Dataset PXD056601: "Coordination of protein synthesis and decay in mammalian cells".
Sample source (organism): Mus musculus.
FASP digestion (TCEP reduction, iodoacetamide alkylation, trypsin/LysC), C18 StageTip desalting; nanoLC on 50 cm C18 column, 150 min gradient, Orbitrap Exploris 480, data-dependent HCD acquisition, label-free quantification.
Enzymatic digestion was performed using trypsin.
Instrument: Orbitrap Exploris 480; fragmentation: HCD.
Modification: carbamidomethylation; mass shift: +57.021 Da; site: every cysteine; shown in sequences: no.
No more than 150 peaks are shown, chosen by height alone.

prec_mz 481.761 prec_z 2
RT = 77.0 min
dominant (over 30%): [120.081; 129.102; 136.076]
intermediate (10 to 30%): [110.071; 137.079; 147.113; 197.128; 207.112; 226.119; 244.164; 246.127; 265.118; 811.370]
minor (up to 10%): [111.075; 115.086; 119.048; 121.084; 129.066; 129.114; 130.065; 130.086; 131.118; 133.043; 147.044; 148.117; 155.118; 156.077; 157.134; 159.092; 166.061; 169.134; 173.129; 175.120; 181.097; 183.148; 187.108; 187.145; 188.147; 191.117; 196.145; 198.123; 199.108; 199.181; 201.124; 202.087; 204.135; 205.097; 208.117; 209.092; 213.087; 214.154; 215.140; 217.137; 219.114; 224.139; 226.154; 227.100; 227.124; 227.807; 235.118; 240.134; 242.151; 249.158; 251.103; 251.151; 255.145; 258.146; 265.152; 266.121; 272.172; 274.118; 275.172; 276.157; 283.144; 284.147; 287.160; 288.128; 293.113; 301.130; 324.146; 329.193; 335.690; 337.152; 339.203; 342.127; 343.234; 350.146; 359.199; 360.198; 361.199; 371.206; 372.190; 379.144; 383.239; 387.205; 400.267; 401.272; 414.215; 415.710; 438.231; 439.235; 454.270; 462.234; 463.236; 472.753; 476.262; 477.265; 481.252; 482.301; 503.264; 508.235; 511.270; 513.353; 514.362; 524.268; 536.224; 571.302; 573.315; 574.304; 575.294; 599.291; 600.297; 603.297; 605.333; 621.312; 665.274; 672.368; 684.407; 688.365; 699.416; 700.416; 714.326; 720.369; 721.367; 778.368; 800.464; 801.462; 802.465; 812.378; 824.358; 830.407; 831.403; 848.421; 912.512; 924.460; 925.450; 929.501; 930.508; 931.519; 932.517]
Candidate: QLFACVPK - secure
Formula: C44H71N11O11S | Cleavages seen: 6 of 7 | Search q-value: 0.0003 | Observed mass: 961.507 Da | Residues the ladder does not order: Q1-L2
Assignments: imm. F at 120.081, imm. F M+1 at 121.084, y1-H2O at 129.102, y1-NH3 at 130.086, imm. C(cam) at 133.043, y1 at 147.113, y1 M+1 at 148.117, a2 at 214.154, b2-H2O at 224.139, y2-H2O at 226.154, b2 at 242.151, y2 at 244.164, y3 at 343.234, b3-H2O at 371.206, b3-NH3 at 372.190, prec-H2O^2+ at 472.753, y4 at 503.264, y5 at 574.304, y6 at 721.367
Likely interfering peptide: LSFYETGEIPRK (3+, m/z 480.59): b2 at 201.124, y3 at 400.267, y4 at 513.353, y6 at 699.416, y7 at 800.464, y8 at 929.501